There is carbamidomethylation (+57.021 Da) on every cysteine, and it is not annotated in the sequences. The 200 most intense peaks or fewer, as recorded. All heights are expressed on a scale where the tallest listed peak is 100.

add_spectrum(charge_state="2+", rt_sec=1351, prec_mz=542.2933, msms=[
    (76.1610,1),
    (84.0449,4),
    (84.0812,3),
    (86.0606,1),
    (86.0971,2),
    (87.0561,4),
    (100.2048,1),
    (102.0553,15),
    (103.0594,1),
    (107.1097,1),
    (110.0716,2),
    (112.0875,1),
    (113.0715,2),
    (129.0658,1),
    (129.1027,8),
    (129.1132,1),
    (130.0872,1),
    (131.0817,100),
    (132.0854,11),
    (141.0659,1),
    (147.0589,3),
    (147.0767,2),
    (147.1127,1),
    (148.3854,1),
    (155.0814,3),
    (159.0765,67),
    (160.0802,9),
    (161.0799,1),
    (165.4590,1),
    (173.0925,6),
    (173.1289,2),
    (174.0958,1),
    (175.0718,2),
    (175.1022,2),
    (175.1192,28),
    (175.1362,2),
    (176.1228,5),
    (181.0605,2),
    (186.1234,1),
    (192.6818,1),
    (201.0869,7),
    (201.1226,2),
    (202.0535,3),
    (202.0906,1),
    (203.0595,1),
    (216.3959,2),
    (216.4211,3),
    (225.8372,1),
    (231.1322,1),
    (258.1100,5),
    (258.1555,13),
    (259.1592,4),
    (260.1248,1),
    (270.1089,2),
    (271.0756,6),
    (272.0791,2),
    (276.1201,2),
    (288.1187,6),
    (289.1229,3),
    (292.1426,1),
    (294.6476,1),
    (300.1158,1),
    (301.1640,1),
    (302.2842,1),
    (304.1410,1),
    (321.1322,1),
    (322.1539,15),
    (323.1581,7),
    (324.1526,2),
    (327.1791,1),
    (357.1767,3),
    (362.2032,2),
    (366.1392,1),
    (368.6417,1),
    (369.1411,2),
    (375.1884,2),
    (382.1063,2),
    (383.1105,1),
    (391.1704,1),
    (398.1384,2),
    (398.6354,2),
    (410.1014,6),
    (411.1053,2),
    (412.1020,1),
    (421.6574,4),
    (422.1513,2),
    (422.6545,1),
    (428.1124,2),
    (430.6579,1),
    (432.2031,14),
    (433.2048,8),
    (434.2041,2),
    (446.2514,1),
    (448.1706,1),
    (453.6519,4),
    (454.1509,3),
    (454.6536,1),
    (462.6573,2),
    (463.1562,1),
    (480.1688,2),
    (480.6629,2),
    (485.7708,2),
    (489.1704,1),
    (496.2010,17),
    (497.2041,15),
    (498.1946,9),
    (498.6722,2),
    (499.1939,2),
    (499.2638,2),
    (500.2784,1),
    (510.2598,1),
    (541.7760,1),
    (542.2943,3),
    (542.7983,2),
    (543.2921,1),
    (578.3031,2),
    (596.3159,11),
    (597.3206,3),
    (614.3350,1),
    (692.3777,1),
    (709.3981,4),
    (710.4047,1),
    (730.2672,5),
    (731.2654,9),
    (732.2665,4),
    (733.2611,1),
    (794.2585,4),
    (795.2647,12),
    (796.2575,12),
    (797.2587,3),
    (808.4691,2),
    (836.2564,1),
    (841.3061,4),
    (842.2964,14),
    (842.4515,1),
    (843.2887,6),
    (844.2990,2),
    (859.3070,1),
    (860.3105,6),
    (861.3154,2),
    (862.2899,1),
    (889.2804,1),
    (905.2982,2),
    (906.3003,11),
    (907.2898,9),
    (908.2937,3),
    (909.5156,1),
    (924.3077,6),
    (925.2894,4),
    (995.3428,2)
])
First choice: SSTVLPHGTGK [probable]
Calculated mass: 1082.5720 Da | Error: +0.0 ppm | Bonds covered: 7 of 10 | Observed mass: 1082.572 Da
Peak assignments:
imm K-NH3: 84.08
imm L/I: 86.10
imm H: 110.07
y1-H2O: 129.10
y1-NH3: 130.09
a2: 147.08
y1: 147.11
b2: 175.07
y2-H2O: 186.12
b3-H2O: 258.11
b3: 276.12
b4-H2O: 357.18
y4: 362.20
b4: 375.19
y5: 499.26
prec^2: 542.29
prec^2 M+1: 542.80
y6-H2O: 578.30
y6: 596.32
y6 M+1: 597.32
y7-NH3: 692.38
y7: 709.40
y7 M+1: 710.40
y8: 808.47
y9: 909.52

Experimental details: The enzyme used for digestion was trypsin. Peptides were fragmented with HCD and the spectra were recorded on Q Exactive HF-X.